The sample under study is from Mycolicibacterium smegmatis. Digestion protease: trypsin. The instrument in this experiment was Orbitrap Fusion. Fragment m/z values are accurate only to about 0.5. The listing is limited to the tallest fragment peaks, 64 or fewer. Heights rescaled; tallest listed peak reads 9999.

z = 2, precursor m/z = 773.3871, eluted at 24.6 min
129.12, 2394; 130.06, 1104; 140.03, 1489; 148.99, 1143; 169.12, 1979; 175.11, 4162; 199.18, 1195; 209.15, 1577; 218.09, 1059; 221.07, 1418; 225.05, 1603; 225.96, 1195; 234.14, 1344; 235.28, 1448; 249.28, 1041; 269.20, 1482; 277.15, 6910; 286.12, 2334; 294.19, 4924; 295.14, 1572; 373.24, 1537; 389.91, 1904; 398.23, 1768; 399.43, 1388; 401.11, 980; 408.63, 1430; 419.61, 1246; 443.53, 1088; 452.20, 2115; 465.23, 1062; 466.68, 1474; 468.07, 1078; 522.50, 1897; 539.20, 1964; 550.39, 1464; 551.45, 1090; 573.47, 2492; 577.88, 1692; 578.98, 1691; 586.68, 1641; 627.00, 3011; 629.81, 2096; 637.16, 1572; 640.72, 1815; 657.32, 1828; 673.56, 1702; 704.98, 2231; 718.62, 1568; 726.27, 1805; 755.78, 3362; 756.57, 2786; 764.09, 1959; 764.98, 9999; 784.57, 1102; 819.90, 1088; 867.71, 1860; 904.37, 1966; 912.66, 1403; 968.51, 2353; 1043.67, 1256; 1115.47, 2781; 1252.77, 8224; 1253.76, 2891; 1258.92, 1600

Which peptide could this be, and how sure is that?
1. HRHFSYSQLSQR [secure]

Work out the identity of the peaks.
175.11  y1
277.15  b2-NH3
286.12  y2-NH3
294.19  b2
373.24  y3-NH3
550.39  a4
627.00  y10++
704.98  y11++
718.62  y6
968.51  y8
1043.67  b8
1115.47  y9
1252.77  y10
1253.76  y10 M+1

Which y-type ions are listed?
y1, y6, y8, y9, y10 and y11.

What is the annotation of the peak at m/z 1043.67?
The peak at m/z 1043.67 is assigned to b8, which represents the first 8 residues (HRHFSYSQ), charge 1+.

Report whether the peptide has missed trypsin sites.
Total missed: 1 (after R2).